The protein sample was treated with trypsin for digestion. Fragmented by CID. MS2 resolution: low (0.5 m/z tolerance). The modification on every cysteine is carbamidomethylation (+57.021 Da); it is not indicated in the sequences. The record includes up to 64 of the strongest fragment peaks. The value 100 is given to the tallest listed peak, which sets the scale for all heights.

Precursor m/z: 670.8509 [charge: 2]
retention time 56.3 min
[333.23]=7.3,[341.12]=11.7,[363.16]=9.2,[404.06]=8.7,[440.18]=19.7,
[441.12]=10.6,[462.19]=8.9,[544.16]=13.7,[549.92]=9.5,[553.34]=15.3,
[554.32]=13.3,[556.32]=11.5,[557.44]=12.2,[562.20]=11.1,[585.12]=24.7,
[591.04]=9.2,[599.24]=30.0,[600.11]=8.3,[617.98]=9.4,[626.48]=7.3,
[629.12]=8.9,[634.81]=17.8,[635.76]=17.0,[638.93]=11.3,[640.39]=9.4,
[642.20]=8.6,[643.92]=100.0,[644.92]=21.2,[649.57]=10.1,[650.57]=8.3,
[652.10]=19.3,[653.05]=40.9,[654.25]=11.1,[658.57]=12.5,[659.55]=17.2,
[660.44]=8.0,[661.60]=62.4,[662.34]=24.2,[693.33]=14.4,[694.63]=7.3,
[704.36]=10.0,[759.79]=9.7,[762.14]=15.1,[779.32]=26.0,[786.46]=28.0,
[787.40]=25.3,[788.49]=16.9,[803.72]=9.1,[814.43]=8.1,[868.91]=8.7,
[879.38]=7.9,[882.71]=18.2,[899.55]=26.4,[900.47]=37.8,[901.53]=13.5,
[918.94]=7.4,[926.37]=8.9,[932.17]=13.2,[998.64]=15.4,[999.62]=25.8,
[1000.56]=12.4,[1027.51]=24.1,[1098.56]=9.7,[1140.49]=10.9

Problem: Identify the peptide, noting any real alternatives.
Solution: {"SLITFSTEVDTK": "99%"}

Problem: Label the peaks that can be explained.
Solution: 661.60: prec-18(2+) | 779.32: y7 | 1027.51: y9 | 562.20: b5 | 1140.49: y10 | 363.16: y3 | 926.37: y8 | 462.19: y4 | 879.38: b8